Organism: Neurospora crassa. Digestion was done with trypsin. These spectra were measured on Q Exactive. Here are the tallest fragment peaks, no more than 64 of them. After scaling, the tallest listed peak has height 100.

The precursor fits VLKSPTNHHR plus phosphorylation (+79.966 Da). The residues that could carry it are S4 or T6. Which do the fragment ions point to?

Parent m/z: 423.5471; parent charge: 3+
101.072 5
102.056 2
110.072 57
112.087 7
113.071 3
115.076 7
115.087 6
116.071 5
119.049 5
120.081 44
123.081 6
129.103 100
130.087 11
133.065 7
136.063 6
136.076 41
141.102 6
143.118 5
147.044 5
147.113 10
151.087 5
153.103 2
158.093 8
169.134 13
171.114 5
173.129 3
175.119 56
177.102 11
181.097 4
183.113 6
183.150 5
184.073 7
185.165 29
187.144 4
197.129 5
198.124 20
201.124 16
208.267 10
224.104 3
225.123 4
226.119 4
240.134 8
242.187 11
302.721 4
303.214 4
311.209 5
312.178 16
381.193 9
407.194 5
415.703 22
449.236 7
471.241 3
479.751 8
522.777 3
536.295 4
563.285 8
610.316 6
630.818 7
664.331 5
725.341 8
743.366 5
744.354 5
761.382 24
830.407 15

The fragment evidence, y6(2+) at 381.193, y5 at 664.331 and y6 at 761.382, agrees with S4 but not with T6. VLKS(ph)PTNHHR, with S4 as the site.

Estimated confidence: very strong, 99%
Peaks accounted for:
175.119  y1
312.178  y2
449.236  y3
225.123  y3(2+)
563.285  y4
664.331  y5
761.382  y6
381.193  y6(2+)
158.093  y1-NH3
743.366  y6-H2O
744.354  y6-NH3
830.407  y7-H3PO4
415.703  y7-H3PO4(2+)
479.751  y8-H3PO4(2+)
536.295  y9-H3PO4(2+)
185.165  a2
110.072  immonium H
112.087  immonium R-NH3